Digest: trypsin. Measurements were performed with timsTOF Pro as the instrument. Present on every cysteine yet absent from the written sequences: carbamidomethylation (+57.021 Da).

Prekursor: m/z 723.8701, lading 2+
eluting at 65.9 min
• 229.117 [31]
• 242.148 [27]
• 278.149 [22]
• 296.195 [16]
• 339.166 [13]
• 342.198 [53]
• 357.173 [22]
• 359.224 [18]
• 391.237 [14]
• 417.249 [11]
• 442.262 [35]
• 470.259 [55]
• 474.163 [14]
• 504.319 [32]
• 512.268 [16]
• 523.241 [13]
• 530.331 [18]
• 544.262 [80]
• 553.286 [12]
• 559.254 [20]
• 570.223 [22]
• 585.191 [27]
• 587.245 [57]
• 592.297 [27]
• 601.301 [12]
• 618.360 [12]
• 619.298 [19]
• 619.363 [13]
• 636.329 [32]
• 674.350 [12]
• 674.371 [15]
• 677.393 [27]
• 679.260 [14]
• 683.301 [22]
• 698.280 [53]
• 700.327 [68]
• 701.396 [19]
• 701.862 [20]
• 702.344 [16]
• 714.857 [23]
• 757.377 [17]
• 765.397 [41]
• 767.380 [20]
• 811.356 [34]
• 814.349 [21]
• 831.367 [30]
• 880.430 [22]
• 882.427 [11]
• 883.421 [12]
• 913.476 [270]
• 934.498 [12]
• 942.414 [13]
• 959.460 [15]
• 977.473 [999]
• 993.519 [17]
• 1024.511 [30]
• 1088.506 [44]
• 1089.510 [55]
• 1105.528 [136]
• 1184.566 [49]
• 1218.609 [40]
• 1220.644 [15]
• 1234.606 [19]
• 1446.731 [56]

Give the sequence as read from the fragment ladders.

Converting the precursor at m/z 723.8701 (2+) to neutral mass gives 1445.726 Da.

From a start of water plus a proton (19.018), the y ions read from the C-terminal end:
y2 278.149: +259.131 = a gap (could be K + M, in either order)
y3 391.237: +113.088 = L/I
y4 504.319: +113.082 = L/I
y5 618.360: +114.041 = N
y6 765.397: +147.037 = M(+15.99)
y7 880.430: +115.033 = D
y8 977.473: +97.043 = P
y9 1105.528: +128.055 = Q
y10 1218.609: +113.081 = L/I
Spacing between the final y ion and MH+: 228.12 = a gap (could be D + L/I, or E + V, in either order)

b-ion ladder, read starting at the N-terminus, from a single proton (1.007):
b2 229.117: +228.110 = a gap (could be D + L/I, or E + V, or M + P, in either order)
b3 342.198: +113.081 = L/I
b4 470.259: +128.061 = Q

What the steps support is [gap 228.110]LQPDM[+15.9949]NLL[gap 259.131]; they leave the rest open. L = Leu or Ile.

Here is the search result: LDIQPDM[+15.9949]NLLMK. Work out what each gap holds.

The gap of 228.110 is LD, calculated 228.111.
The gap of 259.131 is MK, calculated 259.135.
Its calculated mass is 1445.726 Da, and the precursor gives 1445.726.

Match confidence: near certain
Explained peaks: [(229.12, "b2"), (242.15, "internal-IQ"), (278.15, "y2"), (342.20, "b3"), (357.17, "internal-DIQ"), (391.24, "y3"), (442.26, "a4"), (470.26, "b4"), (474.16, "internal-PDM[+15.9949]N"), (504.32, "y4"), (544.26, "y9-H2O 2+"), (587.25, "internal-PDM[+15.9949]NL"), (601.30, "y10-NH3 2+"), (618.36, "y5"), (700.33, "internal-PDM[+15.9949]NLL"), (701.40, "y6-CH4SO"), (714.86, "prec-H2O 2+"), (765.40, "y6"), (811.36, "b7-H2O"), (880.43, "y7"), (913.48, "y8-CH4SO"), (959.46, "y8-H2O"), (977.47, "y8"), (1088.51, "y9-NH3"), (1089.51, "y9-NH3 M+1"), (1105.53, "y9"), (1218.61, "y10"), (1446.73, "prec")]